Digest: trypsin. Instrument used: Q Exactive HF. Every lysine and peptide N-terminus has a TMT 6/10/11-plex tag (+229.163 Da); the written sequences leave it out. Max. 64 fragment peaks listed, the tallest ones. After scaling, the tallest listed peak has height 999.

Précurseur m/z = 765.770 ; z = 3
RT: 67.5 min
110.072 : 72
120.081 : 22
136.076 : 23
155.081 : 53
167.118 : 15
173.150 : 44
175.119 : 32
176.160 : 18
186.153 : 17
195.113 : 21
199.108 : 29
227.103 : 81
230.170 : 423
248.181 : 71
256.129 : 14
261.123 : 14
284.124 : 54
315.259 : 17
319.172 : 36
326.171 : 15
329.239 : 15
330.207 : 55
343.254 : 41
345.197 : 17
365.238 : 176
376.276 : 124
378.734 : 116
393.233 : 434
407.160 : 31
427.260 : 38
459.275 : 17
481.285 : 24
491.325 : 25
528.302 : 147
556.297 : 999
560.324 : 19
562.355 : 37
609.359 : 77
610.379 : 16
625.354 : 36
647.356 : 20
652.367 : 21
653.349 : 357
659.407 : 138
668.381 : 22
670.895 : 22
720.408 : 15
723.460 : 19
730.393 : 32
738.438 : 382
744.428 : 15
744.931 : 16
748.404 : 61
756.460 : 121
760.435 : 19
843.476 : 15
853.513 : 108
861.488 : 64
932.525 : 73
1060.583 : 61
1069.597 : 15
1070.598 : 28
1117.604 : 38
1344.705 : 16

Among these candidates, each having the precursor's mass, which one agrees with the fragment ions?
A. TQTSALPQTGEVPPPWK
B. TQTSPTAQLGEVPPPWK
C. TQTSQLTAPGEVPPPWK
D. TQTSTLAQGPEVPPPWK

TQTSTLAQGPEVPPPWK, listed as D. Matches (b and y ions) = 11 for A, 11 for B, 12 for C and 16 for D.

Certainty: fairly confident, 90%
Marked peaks:
mz,ion
376.276,y1
562.355,y2
659.407,y3
330.207,y3^2+
756.460,y4
378.734,y4^2+
853.513,y5
427.260,y5^2+
459.275,b2
560.324,b3
647.356,b4
748.404,b5
861.488,b6
932.525,b7
1060.583,b8
1117.604,b9
730.393,b5-H2O
843.476,b6-H2O
720.408,a5
284.124,internal-GPE
326.171,internal-PEV
230.170,tag ion